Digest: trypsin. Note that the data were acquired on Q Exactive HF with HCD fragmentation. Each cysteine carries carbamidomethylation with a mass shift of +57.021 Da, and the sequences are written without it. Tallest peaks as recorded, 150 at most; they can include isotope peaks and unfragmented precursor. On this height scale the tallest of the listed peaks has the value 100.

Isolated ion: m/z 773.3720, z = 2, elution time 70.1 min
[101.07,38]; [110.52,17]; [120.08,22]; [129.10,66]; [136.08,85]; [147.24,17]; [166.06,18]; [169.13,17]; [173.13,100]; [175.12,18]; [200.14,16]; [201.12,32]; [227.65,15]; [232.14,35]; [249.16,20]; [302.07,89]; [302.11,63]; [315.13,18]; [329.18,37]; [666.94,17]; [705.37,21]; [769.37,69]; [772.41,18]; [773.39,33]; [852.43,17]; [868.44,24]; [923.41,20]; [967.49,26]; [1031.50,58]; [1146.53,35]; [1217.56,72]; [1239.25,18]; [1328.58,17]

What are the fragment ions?
- 175.12: y1 +R
- 232.14: y2 +G
- 769.37: y6
- 868.44: y7 +V
- 1031.50: y8 +Y
- 1146.53: y9 +D
- 1217.56: y10 +A
- 201.12: b2 +SI
- 329.18: b3 +Q
- 705.37: y6-CH4SO
- 1328.58: y11-NH3
- 173.13: a2
- 315.13: QAD internal
- 101.07: Imm-Q
- 136.08: Imm-Y

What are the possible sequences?
SIQADYVNYM(ox)IGR
Probability: 0.99
Not ruled out: none

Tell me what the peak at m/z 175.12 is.
Identity of m/z 175.12: y1 - the last residue (R), charge 1+.

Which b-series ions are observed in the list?
b2 and b3.

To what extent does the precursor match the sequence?
Calculated m/z: 773.3719; error: +0.1 ppm.